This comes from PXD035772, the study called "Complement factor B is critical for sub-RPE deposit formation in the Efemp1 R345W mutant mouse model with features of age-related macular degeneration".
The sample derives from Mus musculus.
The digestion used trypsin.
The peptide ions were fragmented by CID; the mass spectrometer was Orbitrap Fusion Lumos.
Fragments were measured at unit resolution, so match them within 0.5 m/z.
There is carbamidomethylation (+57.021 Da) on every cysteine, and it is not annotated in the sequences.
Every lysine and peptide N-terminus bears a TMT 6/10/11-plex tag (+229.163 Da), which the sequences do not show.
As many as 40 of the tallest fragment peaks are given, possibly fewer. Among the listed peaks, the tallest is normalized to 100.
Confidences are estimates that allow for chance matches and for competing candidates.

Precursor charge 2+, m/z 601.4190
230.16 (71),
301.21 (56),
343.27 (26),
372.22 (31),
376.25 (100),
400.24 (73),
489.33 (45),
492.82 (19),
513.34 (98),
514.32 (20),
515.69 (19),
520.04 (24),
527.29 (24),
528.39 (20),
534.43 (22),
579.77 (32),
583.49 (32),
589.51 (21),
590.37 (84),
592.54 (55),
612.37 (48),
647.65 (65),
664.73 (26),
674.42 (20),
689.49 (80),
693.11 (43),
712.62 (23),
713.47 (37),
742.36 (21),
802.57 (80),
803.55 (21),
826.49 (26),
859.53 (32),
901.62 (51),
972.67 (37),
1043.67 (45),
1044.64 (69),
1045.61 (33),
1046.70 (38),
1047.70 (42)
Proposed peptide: AVLVTLK, probability 85%; AVIVTLK, probability 10%
Elemental formula: C51[13C]8H106N10[15N]2O13
Theoretical neutral mass: 1200.8211 Da
Precursor error: +1.9 ppm
Share of listed intensity explained: 53%
Precursor neutral mass: 1200.823 Da
Annotation (first sequence): 376.25 is y1 | 489.33 is y2 | 590.37 is y3 | 689.49 is y4 | 802.57 is y5 | 901.62 is y6 | 301.21 is b1 | 400.24 is b2 | 513.34 is b3 | 612.37 is b4 | 713.47 is b5 | 826.49 is b6 | 372.22 is a2 | 592.54 is precursor-H2O 2+ | 514.32 is b3 M+1 | 803.55 is y5 M+1